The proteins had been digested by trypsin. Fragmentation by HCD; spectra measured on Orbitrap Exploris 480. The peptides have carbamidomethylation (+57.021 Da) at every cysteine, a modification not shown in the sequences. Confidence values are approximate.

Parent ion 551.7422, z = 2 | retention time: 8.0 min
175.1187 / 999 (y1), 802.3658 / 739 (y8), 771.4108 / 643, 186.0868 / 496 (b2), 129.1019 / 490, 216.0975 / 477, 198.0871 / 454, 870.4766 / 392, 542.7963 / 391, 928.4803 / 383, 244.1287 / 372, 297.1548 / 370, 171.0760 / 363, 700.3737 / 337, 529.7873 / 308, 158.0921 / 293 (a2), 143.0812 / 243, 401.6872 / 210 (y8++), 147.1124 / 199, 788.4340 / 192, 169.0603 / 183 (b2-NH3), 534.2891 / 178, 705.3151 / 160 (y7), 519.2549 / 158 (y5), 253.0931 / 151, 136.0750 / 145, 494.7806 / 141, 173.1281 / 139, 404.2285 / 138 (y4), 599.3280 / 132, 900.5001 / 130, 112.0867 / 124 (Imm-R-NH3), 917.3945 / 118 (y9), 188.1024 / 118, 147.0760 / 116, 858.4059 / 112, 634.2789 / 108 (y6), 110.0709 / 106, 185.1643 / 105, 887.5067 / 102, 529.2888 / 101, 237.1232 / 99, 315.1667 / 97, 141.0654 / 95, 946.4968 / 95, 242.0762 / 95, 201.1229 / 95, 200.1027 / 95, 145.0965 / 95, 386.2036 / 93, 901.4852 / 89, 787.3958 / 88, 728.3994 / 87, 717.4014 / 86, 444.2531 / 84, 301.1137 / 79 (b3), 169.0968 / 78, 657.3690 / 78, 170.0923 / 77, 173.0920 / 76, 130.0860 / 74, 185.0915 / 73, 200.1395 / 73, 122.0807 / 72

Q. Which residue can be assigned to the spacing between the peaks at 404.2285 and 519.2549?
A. Measured gap 115.0264 versus residue mass 115.0269: a match to aspartate (D).

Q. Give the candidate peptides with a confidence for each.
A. NADPADDASAR (very high, 99%)